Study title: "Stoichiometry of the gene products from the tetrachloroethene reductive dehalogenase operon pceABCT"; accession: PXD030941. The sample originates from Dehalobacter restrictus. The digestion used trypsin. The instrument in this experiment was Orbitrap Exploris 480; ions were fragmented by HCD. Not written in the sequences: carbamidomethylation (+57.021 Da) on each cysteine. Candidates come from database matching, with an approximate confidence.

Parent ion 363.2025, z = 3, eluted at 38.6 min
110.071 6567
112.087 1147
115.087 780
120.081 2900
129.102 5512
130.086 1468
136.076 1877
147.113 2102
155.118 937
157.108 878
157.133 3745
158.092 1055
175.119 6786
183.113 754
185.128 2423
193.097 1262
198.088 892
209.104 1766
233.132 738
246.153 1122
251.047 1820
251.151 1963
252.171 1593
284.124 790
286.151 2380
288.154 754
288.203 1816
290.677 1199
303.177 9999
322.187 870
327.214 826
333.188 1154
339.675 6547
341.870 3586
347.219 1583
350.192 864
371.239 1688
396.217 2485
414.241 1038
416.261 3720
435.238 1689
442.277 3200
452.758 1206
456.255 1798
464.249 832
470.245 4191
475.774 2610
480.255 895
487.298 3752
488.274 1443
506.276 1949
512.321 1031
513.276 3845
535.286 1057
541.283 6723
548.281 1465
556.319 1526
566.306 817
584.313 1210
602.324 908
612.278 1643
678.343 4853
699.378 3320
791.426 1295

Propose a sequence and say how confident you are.
M(+15.99)LKPDAIQR
Certainty: very strong

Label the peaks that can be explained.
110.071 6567 [?]
112.087 1147 [R-17 immonium]
115.087 780 [?]
120.081 2900 [?]
129.102 5512 [?]
130.086 1468 [?]
136.076 1877 [?]
147.113 2102 [?]
155.118 937 [?]
157.108 878 [y1-18]
157.133 3745 [?]
158.092 1055 [y1-17]
175.119 6786 [y1]
183.113 754 [?]
185.128 2423 [?]
193.097 1262 [?]
198.088 892 [?]
209.104 1766 [?]
233.132 738 [a2]
246.153 1122 [?]
251.047 1820 [?]
251.151 1963 [?]
252.171 1593 [?]
284.124 790 [int(PDA)]
286.151 2380 [y2-17]
288.154 754 [?]
288.203 1816 [?]
290.677 1199 [?]
303.177 9999 [y2]
322.187 870 [?]
327.214 826 [?]
333.188 1154 [?]
339.675 6547 [?]
341.870 3586 [prec-64^3+]
347.219 1583 [?]
350.192 864 [y6^2+]
371.239 1688 [?]
396.217 2485 [?]
414.241 1038 [y7^2+]
416.261 3720 [y3]
435.238 1689 [?]
442.277 3200 [?]
452.758 1206 [?]
456.255 1798 [?]
464.249 832 [?]
470.245 4191 [?]
475.774 2610 [?]
480.255 895 [?]
487.298 3752 [y4]
488.274 1443 [?]
506.276 1949 [?]
512.321 1031 [?]
513.276 3845 [?]
535.286 1057 [?]
541.283 6723 [?]
548.281 1465 [?]
556.319 1526 [?]
566.306 817 [?]
584.313 1210 [y5-18]
602.324 908 [y5]
612.278 1643 [?]
678.343 4853 [?]
699.378 3320 [y6]
791.426 1295 [?]

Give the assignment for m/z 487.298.
The signal at m/z 487.298 is annotated y4: the last 4 residues (AIQR), charge 1+.